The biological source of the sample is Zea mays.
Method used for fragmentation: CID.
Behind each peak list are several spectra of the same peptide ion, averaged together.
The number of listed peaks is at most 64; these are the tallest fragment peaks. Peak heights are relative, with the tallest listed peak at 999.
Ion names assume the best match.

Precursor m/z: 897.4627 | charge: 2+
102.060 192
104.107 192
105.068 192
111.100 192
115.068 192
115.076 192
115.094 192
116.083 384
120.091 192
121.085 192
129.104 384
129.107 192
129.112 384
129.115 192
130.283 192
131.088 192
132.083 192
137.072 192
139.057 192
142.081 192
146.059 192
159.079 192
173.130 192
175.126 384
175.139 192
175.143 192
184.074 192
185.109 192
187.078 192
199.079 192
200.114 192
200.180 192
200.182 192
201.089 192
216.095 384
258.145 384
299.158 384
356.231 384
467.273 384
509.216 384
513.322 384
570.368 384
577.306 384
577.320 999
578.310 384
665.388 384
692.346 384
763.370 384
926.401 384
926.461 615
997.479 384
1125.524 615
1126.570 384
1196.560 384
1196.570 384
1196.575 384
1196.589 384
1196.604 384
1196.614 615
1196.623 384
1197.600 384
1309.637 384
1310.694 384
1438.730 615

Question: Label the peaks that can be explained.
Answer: {"y5": 577.306, "y6 +D": 692.346, "y7 +A": 763.370, "y8 +Y": 926.461, "y9 +A": 997.479, "y10 +Q": 1125.524, "y11 +A": 1196.570, "y12 +I": 1309.637, "y13 +E": 1438.730, "b4": 356.231, "b5-H2O": 467.273, "immonium R": 129.115}

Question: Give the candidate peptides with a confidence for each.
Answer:
1. GGLKEIAQAYADSFAPR (confidence 99%)